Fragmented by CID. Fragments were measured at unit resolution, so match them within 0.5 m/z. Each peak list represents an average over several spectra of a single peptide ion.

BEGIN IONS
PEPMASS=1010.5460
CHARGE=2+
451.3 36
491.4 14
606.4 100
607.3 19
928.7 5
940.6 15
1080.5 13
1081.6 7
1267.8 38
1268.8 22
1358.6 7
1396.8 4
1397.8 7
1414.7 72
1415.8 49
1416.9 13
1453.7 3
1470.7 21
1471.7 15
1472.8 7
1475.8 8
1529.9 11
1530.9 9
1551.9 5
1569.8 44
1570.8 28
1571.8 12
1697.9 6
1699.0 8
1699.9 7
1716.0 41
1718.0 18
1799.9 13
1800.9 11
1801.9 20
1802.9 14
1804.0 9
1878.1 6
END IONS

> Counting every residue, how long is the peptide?
The peptide has 12 residues.

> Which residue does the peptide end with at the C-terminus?
K, that is, lysine.

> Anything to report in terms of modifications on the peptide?
Yes. Reportable: an iTRAQ 8-plex tag on the N-terminus and an iTRAQ 8-plex tag on K12.

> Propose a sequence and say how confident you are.
(+304.21)-GEDFPTENYIVK(+304.21)
Posterior probability: 0.99

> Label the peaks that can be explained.
606.4 is b3, 1414.7 is y9, 1415.8 is y9 isotope, 1569.8 is b11, 1267.8 is y8, 451.3 is y1, 1570.8 is b11 isotope, 1268.8 is y8 isotope, 1470.7 is b10, 607.3 is b3 isotope, 1471.7 is b10 isotope, 940.6 is y5, 491.4 is b2, 1080.5 is b7, 1529.9 is y10, 1530.9 is y10 isotope, 1081.6 is b7 isotope, 1397.8 is y9-NH3, 1551.9 is b11-H2O, 1396.8 is y9-H2O, 1453.7 is b10-NH3